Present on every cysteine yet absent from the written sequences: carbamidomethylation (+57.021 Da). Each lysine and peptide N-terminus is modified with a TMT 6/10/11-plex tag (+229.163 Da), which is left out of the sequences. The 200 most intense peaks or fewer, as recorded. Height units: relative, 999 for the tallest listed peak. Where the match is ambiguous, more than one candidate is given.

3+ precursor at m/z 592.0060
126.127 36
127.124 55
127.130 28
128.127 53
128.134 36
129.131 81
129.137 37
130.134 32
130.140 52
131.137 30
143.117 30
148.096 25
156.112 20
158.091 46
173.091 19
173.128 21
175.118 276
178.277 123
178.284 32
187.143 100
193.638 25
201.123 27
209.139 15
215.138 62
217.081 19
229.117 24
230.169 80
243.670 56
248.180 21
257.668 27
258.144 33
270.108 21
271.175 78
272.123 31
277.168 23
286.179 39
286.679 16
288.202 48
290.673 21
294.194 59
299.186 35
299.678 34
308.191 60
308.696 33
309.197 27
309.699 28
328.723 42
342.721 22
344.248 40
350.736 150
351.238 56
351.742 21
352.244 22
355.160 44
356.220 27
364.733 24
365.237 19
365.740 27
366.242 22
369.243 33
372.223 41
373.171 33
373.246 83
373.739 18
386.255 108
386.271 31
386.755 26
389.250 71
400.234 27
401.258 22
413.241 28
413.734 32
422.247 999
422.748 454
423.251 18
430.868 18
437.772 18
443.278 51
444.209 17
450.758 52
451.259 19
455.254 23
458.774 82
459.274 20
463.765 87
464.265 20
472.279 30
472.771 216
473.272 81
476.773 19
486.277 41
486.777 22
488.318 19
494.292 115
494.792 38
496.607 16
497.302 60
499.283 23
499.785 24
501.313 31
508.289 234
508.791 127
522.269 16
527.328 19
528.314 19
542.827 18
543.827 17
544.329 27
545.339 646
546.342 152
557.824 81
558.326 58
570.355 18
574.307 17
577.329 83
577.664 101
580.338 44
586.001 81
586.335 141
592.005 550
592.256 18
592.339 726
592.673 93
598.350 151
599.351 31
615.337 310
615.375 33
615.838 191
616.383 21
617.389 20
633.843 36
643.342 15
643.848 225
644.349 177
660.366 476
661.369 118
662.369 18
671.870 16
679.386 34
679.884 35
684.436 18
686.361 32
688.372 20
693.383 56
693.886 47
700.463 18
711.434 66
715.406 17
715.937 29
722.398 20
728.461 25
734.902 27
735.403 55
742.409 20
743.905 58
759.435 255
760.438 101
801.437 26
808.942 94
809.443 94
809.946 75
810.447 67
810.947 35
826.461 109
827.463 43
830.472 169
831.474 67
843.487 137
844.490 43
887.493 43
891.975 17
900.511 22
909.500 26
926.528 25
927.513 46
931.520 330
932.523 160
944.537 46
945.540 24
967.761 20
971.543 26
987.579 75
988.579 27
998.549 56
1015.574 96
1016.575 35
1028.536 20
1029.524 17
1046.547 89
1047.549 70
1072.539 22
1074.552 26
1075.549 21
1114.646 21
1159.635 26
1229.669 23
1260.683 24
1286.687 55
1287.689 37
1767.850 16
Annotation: 175.12 y1, 288.20 y2, 389.25 y3, 488.32 y4, 545.34 y5, 660.37 y6, 759.44 y7, 830.47 y8, 931.52 y9, 1046.55 y10, 1159.64 y11, 1260.68 y12, 386.27 b1, 193.64 b1²⁺, 257.67 b2²⁺, 615.38 b3, 308.19 b3²⁺, 728.46 b4, 364.73 b4²⁺, 843.49 b5, 422.25 b5²⁺, 944.54 b6, 472.77 b6²⁺, 1015.57 b7, 508.29 b7²⁺, 1114.65 b8, 557.82 b8²⁺, 1229.67 b9, 615.34 b9²⁺, 1286.69 b10, 643.85 b10²⁺, 693.38 b11²⁺, 743.91 b12²⁺, 158.09 y1-NH3, 271.18 y2-NH3, 372.22 y3-NH3, 527.33 y5-H2O, 528.31 y5-NH3, 643.34 y6-NH3, 742.41 y7-NH3, 1028.54 y10-H2O, 1029.52 y10-NH3, 686.36 y13-NH3²⁺, 497.30 b2-NH3, 598.35 b3-NH3, 299.19 b3-H2O²⁺, 299.68 b3-NH3²⁺, 711.43 b4-NH3, 356.22 b4-NH3²⁺, 826.46 b5-NH3, 413.24 b5-H2O²⁺, 413.73 b5-NH3²⁺, 926.53 b6-H2O, 927.51 b6-NH3, 463.77 b6-H2O²⁺, 998.55 b7-NH3, 499.28 b7-H2O²⁺, 734.90 b12-H2O²⁺, 700.46 a4, 987.58 a7, 586.00 parent-H2O³⁺, 592.01 parent³⁺, 173.09 int TA, 173.13 int VT-CO, 187.14 int TL-CO, 201.12 int VT, 215.14 int TL, 217.08 int DT, 229.12 int LD, 258.14 int GVT, 272.12 int VDG, 373.17 int DGVT, 230.17 whole tag, 126.13 reporter ion, 127.12 reporter ion, 127.13 reporter ion, 128.13 reporter ion, 128.13 reporter ion, 129.13 reporter ion, 129.14 reporter ion, 130.13 reporter ion, 130.14 reporter ion, 131.14 reporter ion, 308.70 b3²⁺ M+1, 309.20 b3²⁺ M+2, 365.24 b4²⁺ M+1, 422.75 b5²⁺ M+1, 423.25 b5²⁺ M+2, 464.27 b6-H2O²⁺ M+1, 473.27 b6²⁺ M+1, 499.79 b7-H2O²⁺ M+1, 508.79 b7²⁺ M+1, 546.34 y5 M+1, 558.33 b8²⁺ M+1, 586.34 parent-H2O³⁺ M+1, 592.34 parent³⁺ M+1, 592.67 parent³⁺ M+2, 599.35 b3-NH3 M+1, 615.84 b9²⁺ M+1, 616.38 b3 M+1, 644.35 b10²⁺ M+1, 661.37 y6 M+1, 662.37 y6 M+2, 693.89 b11²⁺ M+1, 760.44 y7 M+1, 827.46 b5-NH3 M+1, 831.47 y8 M+1, 844.49 b5 M+1, 932.52 y9 M+1, 945.54 b6 M+1, 988.58 a7 M+1, 1016.58 b7 M+1, 1047.55 y10 M+1, 1287.69 b10 M+1
Candidates:
1) RQTLDTAVDGVTIR [near certain, 99%]
Modified residues: only the fixed ones
Molecular formula: C72[13C]4H133N22[15N]O25
Calculated monoisotopic mass: 1772.9948 Da
Cleavages seen: 13 of 13
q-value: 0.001
Protein: Inter-alpha-trypsin inhibitor heavy chain H1 (ITIH1, A0A8I3Q1V1)
Residues: 40-53
Precursor neutral mass: 1772.996 Da

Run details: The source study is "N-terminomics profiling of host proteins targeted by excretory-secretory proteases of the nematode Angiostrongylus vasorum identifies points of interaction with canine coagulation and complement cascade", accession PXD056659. Species in the dataset: Canis lupus familiaris and Angiostrongylus vasorum. The sample: material: serum; health: healthy; tmt channels: Angiostrongylus vasorum ESP-treated and PBS control, 5 dogs each; extract: post-polymer N-terminal peptides (TAILS). The protease here was trypsin. The spectra come from Orbitrap Fusion Lumos, and fragmentation was by HCD.